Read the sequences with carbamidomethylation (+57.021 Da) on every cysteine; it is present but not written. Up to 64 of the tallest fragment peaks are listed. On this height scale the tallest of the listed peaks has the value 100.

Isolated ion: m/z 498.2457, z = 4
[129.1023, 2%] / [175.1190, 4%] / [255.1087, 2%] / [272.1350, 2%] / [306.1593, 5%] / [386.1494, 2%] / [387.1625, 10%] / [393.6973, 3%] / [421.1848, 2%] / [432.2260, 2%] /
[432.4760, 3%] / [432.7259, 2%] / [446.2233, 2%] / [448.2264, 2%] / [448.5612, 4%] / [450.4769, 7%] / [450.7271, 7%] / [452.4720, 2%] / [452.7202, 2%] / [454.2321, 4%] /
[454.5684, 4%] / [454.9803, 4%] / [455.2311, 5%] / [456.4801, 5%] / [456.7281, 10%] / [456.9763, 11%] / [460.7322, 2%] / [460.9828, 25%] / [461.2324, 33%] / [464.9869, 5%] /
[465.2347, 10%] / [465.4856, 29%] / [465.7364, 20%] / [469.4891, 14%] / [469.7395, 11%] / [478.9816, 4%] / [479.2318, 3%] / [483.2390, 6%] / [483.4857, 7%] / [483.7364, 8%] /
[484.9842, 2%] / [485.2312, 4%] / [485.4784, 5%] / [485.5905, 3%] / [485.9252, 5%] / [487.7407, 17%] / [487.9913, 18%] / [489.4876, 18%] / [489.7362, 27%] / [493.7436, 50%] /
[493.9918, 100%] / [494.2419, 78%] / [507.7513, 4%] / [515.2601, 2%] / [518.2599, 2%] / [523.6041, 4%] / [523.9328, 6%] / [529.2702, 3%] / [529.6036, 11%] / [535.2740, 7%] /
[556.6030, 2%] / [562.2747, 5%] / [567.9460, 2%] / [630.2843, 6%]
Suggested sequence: DRDKDRVENRERDRM
Assignment confidence: 0.99
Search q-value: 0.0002 | Protein: Protein PRRC2C-like (LOC113493000, A0A7E5VE28) | Protein positions: 424-438 | Precursor neutral mass: 1988.954 Da | Order taken from the database: V7-E8, N9-R12, R14-M15
Matched peaks:
[129.1023, 2%] n/a / [175.1190, 4%] n/a / [255.1087, 2%] b_2-NH3 / [272.1350, 2%] b_2 / [306.1593, 5%] y_2 / [386.1494, 2%] n/a / [387.1625, 10%] b_3 / [393.6973, 3%] b_6^2+ / [421.1848, 2%] y_3 / [432.2260, 2%] n/a /
[432.4760, 3%] n/a / [432.7259, 2%] n/a / [446.2233, 2%] n/a / [448.2264, 2%] n/a / [448.5612, 4%] n/a / [450.4769, 7%] n/a / [450.7271, 7%] n/a / [452.4720, 2%] n/a / [452.7202, 2%] n/a / [454.2321, 4%] y_10^3+ /
[454.5684, 4%] y_10^3+ isotope / [454.9803, 4%] n/a / [455.2311, 5%] n/a / [456.4801, 5%] n/a / [456.7281, 10%] n/a / [456.9763, 11%] n/a / [460.7322, 2%] n/a / [460.9828, 25%] n/a / [461.2324, 33%] n/a / [464.9869, 5%] n/a /
[465.2347, 10%] n/a / [465.4856, 29%] n/a / [465.7364, 20%] n/a / [469.4891, 14%] y_14^4+ / [469.7395, 11%] y_14^4+ isotope / [478.9816, 4%] n/a / [479.2318, 3%] n/a / [483.2390, 6%] n/a / [483.4857, 7%] n/a / [483.7364, 8%] n/a /
[484.9842, 2%] n/a / [485.2312, 4%] n/a / [485.4784, 5%] n/a / [485.5905, 3%] n/a / [485.9252, 5%] n/a / [487.7407, 17%] n/a / [487.9913, 18%] n/a / [489.4876, 18%] n/a / [489.7362, 27%] n/a / [493.7436, 50%] parent-H2O^4+ /
[493.9918, 100%] parent-NH3^4+ / [494.2419, 78%] parent-NH3^4+ isotope / [507.7513, 4%] b_8^2+ / [515.2601, 2%] b_4 / [518.2599, 2%] n/a / [523.6041, 4%] n/a / [523.9328, 6%] b_12^3+ / [529.2702, 3%] n/a / [529.6036, 11%] n/a / [535.2740, 7%] y_12^3+ /
[556.6030, 2%] n/a / [562.2747, 5%] b_13^3+ / [567.9460, 2%] n/a / [630.2843, 6%] b_5

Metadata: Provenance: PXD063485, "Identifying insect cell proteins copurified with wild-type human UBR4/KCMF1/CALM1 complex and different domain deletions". The sample derives from Trichoplusia ni. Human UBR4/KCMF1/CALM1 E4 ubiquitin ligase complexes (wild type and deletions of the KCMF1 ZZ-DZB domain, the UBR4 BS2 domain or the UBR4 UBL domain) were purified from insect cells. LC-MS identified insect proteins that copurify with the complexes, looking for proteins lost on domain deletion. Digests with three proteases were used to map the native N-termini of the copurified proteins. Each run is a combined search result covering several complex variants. The digestion used Asp-N. Tandem mass spectra were obtained on Orbitrap Exploris 480 by means of HCD fragmentation.